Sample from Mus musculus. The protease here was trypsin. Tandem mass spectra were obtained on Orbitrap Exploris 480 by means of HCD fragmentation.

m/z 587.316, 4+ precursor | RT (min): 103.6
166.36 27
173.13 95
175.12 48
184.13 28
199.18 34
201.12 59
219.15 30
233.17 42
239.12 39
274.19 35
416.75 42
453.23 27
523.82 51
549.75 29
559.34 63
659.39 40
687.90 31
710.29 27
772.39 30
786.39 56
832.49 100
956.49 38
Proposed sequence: FVTHVSDWGSLATISTIKEVR [0.90]
PTMs: none
Molecular formula: C106H168N28O32
Matched intensity: 74%
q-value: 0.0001
Source protein: Protein CREG1 (Creg1, O88668)
Organism: Mus musculus
Order taken from the database: F1-D7, S10-L11, T13-I14, S15-E19
Interpreted peaks:
| m/z | ion |
|---|---|
| 173.13 | VT-CO internal |
| 175.12 | y1 |
| 201.12 | VT internal |
| 219.15 | a2 |
| 239.12 | TH internal |
| 274.19 | y2 |
| 416.75 | y7(2+) |
| 523.82 | y9(2+) |
| 549.75 | b10-H2O(2+) |
| 559.34 | y10(2+) |
| 659.39 | y12(2+) |
| 687.90 | y13(2+) |
| 786.39 | b7 |
| 832.49 | y7 |